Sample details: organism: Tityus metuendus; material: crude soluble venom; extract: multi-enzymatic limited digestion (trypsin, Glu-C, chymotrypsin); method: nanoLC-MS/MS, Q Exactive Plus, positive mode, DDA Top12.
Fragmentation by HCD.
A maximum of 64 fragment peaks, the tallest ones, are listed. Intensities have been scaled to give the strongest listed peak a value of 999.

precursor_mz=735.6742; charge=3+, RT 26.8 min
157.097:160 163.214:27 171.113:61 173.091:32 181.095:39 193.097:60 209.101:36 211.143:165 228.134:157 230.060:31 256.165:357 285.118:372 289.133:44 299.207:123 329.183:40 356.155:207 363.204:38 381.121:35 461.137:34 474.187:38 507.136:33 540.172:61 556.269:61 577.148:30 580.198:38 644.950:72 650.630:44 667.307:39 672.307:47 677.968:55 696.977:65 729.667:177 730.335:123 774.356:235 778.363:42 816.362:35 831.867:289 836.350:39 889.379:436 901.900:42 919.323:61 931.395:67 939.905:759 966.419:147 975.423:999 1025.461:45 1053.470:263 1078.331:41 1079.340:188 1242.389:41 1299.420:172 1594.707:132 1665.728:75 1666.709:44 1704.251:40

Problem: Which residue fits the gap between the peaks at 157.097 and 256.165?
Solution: Subtraction gives 99.068, which matches the residue mass of valine (V) (99.068).

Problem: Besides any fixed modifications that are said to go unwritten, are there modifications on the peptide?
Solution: The answer is no.

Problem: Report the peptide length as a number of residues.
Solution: The peptide has 20 residues.

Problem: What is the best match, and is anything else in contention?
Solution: VGVATDDSQYNERVDTVAHE (0.99)

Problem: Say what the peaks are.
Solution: y2 285.118, y3 356.155, y5 556.269, y13 2+ 774.356, y14 2+ 831.867, y15 2+ 889.379, y16 2+ 939.905, y17 2+ 975.423, y19 2+ 1053.470, b2 157.097, b3 256.165, y16-NH3 2+ 931.395, y17-H2O 2+ 966.419, b15-H2O 2+ 816.362, p-H2O 3+ 729.667, int VA 171.113, int AT 173.091, int AH 209.101, int GVA 228.134, int GVAT 329.183

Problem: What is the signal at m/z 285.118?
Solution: The annotation at m/z 285.118 is y2, which stands for the last 2 residues (HE), charge 1+.

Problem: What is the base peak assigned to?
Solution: For m/z 975.423, the assignment is y17 2+: the last 17 residues (ATDDSQYNERVDTVAHE), charge 2+.